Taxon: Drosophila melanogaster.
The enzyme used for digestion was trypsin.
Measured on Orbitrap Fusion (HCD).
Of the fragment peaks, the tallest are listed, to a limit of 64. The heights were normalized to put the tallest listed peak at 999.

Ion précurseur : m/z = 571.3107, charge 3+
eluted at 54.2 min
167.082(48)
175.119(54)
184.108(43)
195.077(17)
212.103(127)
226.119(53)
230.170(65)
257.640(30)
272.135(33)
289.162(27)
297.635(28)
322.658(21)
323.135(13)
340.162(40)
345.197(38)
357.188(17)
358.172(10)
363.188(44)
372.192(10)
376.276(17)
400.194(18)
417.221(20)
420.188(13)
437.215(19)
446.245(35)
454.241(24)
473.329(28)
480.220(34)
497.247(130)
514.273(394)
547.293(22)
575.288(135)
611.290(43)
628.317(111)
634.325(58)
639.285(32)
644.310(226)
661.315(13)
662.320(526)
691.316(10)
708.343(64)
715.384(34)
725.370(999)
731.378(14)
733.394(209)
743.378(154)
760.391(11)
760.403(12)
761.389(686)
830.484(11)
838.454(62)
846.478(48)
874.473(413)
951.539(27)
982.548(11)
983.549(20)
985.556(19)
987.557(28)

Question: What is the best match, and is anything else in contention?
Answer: [TMT6plex]-DTESVLIPNPQNR, 99%

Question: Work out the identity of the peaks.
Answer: 175.119 = y1; 184.108 = internal PN-CO; 212.103 = internal PN; 226.119 = internal PQ; 230.170 = intact tag; 257.640 = y4^2; 272.135 = y2-NH3; 289.162 = y2; 340.162 = internal NPQ; 345.197 = b1; 363.188 = y6^2; 400.194 = y3-NH3; 417.221 = y3; 437.215 = internal PNPQ; 446.245 = b2; 497.247 = y4-NH3; 514.273 = y4; 547.293 = a3; 575.288 = b3; 611.290 = y5-NH3; 628.317 = y5; 634.325 = a4; 644.310 = b4-H2O; 662.320 = b4; 708.343 = y6-NH3; 725.370 = y6; 733.394 = a5; 743.378 = b5-H2O; 761.389 = b5; 838.454 = y7; 846.478 = a6; 874.473 = b6; 951.539 = y8; 987.557 = b7

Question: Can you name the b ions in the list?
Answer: b1, b2, b3, b4, b5, b6 and b7.